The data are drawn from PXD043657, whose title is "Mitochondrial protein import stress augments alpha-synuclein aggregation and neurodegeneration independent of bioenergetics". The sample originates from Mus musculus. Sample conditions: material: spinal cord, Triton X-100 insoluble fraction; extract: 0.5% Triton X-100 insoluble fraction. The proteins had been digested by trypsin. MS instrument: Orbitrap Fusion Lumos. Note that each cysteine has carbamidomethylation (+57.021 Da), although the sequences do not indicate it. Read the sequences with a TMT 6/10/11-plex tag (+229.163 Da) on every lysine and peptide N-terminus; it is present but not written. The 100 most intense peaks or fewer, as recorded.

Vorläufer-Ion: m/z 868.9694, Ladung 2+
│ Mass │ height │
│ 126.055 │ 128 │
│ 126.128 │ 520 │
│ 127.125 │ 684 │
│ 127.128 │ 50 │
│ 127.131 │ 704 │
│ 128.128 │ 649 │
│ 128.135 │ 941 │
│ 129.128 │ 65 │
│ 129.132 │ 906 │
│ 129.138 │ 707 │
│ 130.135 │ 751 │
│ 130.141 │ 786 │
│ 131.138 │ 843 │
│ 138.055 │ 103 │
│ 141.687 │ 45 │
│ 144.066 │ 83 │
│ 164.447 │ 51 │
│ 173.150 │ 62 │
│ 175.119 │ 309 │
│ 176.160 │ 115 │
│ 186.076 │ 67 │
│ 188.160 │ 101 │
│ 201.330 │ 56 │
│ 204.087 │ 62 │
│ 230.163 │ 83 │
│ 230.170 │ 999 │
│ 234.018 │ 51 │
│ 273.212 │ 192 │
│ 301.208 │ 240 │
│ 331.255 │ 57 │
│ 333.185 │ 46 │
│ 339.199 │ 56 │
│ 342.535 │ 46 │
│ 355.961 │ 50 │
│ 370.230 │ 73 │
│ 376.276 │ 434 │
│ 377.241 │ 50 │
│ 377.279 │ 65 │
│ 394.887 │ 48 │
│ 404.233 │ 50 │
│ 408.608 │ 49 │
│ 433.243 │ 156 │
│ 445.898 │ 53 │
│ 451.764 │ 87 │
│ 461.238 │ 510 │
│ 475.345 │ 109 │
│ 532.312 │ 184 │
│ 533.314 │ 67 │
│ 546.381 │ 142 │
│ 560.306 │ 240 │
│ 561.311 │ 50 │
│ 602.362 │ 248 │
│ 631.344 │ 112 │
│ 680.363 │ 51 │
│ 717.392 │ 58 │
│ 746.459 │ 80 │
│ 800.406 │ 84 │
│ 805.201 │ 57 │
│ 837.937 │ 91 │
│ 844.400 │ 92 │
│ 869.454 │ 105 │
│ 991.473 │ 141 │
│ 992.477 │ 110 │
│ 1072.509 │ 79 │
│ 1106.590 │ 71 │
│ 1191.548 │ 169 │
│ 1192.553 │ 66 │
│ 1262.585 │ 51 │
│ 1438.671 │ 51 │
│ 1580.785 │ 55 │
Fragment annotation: 126.13 reporter, 127.13 reporter, 127.13 reporter, 127.13 reporter, 128.13 reporter, 128.14 reporter, 129.13 reporter, 129.13 reporter, 129.14 reporter, 130.14 reporter, 130.14 reporter, 131.14 reporter, 230.17 intact tag, 273.21 a1, 301.21 b1, 376.28 y1, 377.28 y1 13C, 433.24 a2, 461.24 b2, 475.35 y2, 532.31 a3, 533.31 a3 13C, 546.38 y3, 560.31 b3, 561.31 b3 13C, 631.34 b4, 746.46 y5, 991.47 b8, 992.48 b8 13C, 1106.59 y9, 1191.55 b10, 1192.55 b10 13C, 1262.59 b11
Best candidate: ACVAGTSDAEAVK (confidence 99%)
Modified residues: only the fixed ones; Elemental formula: C67[13C]8H127N17[15N]2O25S; Precursor mass error: +3.6 ppm; Share of listed intensity explained: 80%; Cleavages seen: 8 of 12; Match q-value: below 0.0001; Residues whose order the peaks leave open: G5-D8, A9-E10